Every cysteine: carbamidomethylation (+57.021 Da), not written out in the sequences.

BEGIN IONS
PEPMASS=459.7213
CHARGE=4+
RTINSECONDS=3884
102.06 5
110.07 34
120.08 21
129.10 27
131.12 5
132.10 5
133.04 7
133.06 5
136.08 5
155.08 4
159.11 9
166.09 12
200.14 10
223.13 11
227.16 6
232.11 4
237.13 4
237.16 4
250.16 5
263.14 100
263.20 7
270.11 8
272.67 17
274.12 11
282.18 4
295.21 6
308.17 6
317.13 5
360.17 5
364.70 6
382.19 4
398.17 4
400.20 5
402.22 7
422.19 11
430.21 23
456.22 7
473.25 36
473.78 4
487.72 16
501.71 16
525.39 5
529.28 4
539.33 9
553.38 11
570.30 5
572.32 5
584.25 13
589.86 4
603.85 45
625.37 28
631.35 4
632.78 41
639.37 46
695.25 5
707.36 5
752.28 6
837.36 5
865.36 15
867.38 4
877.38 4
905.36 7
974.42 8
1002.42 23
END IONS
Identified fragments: 166.09: y1 | 263.14: y2 | 400.20: y3 | 570.30: y5 | 707.36: y6 | 867.38: y7 | 584.25: y10^2 | 632.78: y11^2 | 422.19: y11^3 | 200.14: b2 | 473.25: b4 | 237.13: b4^2 | 572.32: b5 | 382.19: y3-H2O | 295.21: b3-H2O | 456.22: b4-NH3 | 155.08: internal PG | 270.11: internal PGD | 274.12: internal LC | 308.17: internal HGL | 398.17: internal PGDQ | 402.22: internal KLC | 695.25: internal PGDQCH | 110.07: H immonium | 120.08: F immonium | 133.04: C(cam) immonium
Proposed peptides: {"AKLCVPGDQCHGLHPF": "99%"}
PTMs: only the fixed ones
Chemical formula: C80H122N24O22S2
Theoretical neutral mass: 1834.8607 Da
Precursor error: -2.5 ppm
Explained intensity: 47%
Bond coverage: 10 of 15
Observed mass: 1834.856 Da
Order not fixed by the main ion series: A1-K2, L3-C4, G7-Q9, G12-L13

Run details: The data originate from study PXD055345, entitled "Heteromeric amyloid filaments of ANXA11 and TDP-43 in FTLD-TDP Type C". Material from Homo sapiens was analysed. Recorded for this sample: material: prefrontal cortex, sarkosyl-insoluble filament extract; clinical group: FTLD-TDP type C; extract: sarkosyl-insoluble, chymotrypsin digest; fraction: 4. The proteins were cleaved with chymotrypsin. Spectra were acquired by HCD fragmentation; the instrument was Q Exactive Plus.